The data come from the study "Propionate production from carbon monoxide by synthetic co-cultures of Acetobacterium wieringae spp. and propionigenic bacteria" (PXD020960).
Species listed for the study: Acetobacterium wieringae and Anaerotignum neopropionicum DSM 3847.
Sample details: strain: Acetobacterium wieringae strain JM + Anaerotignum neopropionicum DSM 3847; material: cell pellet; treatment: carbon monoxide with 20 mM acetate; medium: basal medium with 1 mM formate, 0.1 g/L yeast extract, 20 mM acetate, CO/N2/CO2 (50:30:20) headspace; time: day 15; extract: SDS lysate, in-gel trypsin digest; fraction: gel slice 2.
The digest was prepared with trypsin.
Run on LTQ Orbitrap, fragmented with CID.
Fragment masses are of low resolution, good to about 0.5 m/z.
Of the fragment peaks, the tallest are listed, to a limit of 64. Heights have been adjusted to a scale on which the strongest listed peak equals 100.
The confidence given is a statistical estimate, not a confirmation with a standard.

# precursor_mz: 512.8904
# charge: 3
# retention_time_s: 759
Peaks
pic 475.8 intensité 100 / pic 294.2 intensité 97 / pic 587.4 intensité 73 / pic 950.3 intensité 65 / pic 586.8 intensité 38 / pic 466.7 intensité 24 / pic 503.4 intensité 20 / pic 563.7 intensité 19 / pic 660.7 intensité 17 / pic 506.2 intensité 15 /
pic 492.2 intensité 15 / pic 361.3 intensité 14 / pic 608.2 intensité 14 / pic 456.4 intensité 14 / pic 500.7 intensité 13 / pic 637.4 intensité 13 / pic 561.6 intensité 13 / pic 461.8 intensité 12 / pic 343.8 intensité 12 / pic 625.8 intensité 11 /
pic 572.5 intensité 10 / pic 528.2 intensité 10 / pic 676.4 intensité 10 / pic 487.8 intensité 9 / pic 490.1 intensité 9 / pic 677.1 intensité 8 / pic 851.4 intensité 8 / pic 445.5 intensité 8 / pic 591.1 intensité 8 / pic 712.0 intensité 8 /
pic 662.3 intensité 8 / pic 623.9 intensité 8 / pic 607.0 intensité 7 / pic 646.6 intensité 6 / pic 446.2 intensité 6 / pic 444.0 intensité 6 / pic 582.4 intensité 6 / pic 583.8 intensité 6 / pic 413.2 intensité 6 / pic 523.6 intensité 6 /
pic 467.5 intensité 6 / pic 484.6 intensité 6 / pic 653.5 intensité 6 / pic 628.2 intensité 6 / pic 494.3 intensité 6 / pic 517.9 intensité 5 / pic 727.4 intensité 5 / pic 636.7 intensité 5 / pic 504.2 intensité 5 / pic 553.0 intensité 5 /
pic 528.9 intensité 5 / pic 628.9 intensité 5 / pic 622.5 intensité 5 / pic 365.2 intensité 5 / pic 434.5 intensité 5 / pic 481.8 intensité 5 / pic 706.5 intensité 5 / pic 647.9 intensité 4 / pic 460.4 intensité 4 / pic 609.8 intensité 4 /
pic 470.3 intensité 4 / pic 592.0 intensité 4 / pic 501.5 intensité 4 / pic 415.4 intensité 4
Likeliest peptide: SKM(ox)DEDEVPEEGR (high, 98%)
PTMs: oxidation on M3 | Chemical formula: C60H97N17O28S | Monoisotopic mass: 1535.6410 Da | Matched intensity: 45% | Bond coverage: 4 of 12 | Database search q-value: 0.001 | Organism: Anaerotignum neopropionicum | Observed mass: 1535.649 Da
Fragment matches: y3 +EGR at 361.3, y4 +E at 490.1, y5++ +P at 294.2, y6++ +V at 343.8, b8 at 950.3, b8++ at 475.8, b8-H2O++ at 466.7, y5 or y10++ at 587.4